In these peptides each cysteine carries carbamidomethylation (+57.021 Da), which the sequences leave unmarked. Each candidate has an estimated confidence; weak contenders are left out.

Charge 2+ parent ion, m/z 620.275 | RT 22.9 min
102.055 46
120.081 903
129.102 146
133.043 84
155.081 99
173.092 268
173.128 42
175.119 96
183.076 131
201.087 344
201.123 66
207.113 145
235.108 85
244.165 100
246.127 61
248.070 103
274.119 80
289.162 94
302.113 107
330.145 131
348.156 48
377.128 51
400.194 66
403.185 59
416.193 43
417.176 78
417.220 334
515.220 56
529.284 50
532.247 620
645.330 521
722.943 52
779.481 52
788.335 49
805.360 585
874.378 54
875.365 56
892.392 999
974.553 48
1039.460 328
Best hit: EAFSCIDQNR
Confidence in the match: very high
Monoisotopic mass: 1238.5350 Da; Share of listed intensity explained: 86%; Bonds covered: 8 of 9; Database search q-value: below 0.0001; From protein: Myosin regulatory light chain 2, atrial isoform (MYL7, Q01449); Position in protein: 39-48; Species: Homo sapiens; Observed mass: 1238.535 Da
Annotation:
102.055 46 a1
120.081 903 imm F
129.102 146 none
133.043 84 imm C(cam)
155.081 99 none
173.092 268 a2
173.128 42 none
175.119 96 y1
183.076 131 b2-H2O
201.087 344 b2
201.123 66 none
207.113 145 FS-CO internal
235.108 85 FS internal
244.165 100 none
246.127 61 none
248.070 103 SC internal
274.119 80 none
289.162 94 y2
302.113 107 none
330.145 131 b3-H2O
348.156 48 b3
377.128 51 none
400.194 66 y3-NH3
403.185 59 y6^2
416.193 43 none
417.176 78 b4-H2O
417.220 334 y3
515.220 56 y4-NH3
529.284 50 none
532.247 620 y4
645.330 521 y5
722.943 52 none
779.481 52 none
788.335 49 y6-NH3
805.360 585 y6
874.378 54 y7-H2O
875.365 56 y7-NH3
892.392 999 y7
974.553 48 none
1039.460 328 y8

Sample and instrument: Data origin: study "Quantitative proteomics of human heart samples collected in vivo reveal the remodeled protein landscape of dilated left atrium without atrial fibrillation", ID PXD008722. In terms of species, the sample is from Homo sapiens. Conditions of this sample: material: right atrium biopsy; clinical group: mitral valve regurgitation; fraction: 6. Cleaved with trypsin. Mass spectrometer Q Exactive, fragmentation HCD.